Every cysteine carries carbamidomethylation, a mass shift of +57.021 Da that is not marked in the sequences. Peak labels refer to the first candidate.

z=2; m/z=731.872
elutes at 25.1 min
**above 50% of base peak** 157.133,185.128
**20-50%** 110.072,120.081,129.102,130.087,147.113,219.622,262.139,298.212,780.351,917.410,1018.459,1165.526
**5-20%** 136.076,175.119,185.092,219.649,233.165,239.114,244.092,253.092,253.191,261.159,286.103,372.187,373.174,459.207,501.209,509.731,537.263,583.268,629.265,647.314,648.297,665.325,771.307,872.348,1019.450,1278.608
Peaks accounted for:
- 129.102: y1-H2O
- 147.113: y1
- 130.087: y1-NH3
- 373.174: y3-NH3
- 261.159: y2
- 372.187: y3-H2O
Top hit: KPCSKKTNEENK
Reliability: 0.35
Also possible: n/a

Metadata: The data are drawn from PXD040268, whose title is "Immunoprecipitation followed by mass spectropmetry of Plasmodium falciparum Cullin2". In terms of species, the sample is from Plasmodium falciparum 3D7. Sample conditions: material: asexual blood-stage parasites (saponin-isolated); extract: anti-HA immunoprecipitate. Protease: trypsin. Instrument: Q Exactive HF (fragmentation by HCD).